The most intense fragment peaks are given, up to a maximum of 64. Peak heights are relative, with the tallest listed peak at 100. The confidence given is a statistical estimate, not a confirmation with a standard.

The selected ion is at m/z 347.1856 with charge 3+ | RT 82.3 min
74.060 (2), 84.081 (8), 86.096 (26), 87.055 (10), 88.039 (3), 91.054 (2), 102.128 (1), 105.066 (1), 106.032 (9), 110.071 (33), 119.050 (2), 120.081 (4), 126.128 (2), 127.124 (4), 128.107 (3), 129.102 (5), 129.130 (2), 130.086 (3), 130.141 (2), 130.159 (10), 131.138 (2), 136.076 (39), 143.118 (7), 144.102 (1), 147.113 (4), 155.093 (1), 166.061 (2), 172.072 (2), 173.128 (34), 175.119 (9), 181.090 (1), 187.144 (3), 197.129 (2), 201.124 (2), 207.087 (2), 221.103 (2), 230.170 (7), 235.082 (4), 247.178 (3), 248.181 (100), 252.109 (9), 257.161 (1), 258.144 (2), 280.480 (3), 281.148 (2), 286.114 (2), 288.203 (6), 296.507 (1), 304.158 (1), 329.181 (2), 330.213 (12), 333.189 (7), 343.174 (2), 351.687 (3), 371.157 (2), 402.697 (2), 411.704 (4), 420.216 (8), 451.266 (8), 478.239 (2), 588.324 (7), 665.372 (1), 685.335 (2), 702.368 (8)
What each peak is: 175.119 y1; 288.203 y2; 451.266 y3; 588.324 y4; 702.368 y5; 351.687 y5++; 420.216 y6++; 280.480 y6+++; 201.124 b2; 685.335 y5-NH3; 343.174 y5-NH3++; 411.704 y6-NH3++; 173.128 a2; 252.109 internal-HN; 86.096 imm. L/I; 87.055 imm. N; 110.071 imm. H; 136.076 imm. Y
Peptide: SIHNHYIR [near certain]
Mods: none
Molecular formula: C46H70N16O12
Theoretical neutral mass: 1038.5359 Da
Error: -0.9 ppm
Explained intensity: 46%
Backbone bonds with an ion: 6 of 7
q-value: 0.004
Observed mass: 1038.535 Da
Order not shown by the fragments: S1-I2

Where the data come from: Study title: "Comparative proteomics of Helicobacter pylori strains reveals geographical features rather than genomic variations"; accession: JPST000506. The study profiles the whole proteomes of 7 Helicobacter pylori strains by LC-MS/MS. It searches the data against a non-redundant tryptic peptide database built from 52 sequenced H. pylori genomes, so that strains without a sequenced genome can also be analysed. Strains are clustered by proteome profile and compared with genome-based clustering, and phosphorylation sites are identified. Conditions of this sample: organism: Helicobacter pylori. For digestion, trypsin was used.